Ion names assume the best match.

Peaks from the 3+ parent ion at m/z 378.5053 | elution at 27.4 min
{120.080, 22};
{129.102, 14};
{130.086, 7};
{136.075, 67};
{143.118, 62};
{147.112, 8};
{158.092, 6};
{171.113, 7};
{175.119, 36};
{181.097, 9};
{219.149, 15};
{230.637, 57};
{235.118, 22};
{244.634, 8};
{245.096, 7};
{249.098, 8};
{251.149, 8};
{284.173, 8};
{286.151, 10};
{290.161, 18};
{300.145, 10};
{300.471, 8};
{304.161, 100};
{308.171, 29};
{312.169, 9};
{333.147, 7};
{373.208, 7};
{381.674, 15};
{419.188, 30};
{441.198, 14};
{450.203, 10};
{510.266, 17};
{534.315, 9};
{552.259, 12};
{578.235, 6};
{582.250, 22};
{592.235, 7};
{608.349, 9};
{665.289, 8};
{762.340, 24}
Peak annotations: y1 175.119; y2 304.161; y3 419.188; y4 582.250; b2 171.113; b3 308.171; b5 552.259; y1-NH3 158.092; y2-H2O 286.151; y5-CH4SO 665.289; y6-CH4SO 762.340; b3-H2O 290.161; a2 143.118; int HP 235.118; int PM(ox) 245.096; int LH 251.149; Imm-Y 136.075
Peptide: GLHPM(ox)YDER (firm, 98%)
Chemical formula: C48H72N14O16S
Precursor mass error: -2.7 ppm
Share of listed intensity explained: 63%
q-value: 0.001
Source protein: Phosphoribulokinase (AXG93_4225s1160, A0A176WTE0)
Protein positions: 213-221
Measured neutral mass: 1132.494 Da

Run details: In terms of species, the sample is from Marchantia polymorpha. Protease: trypsin. Run on Orbitrap Exploris 480, fragmented with HCD.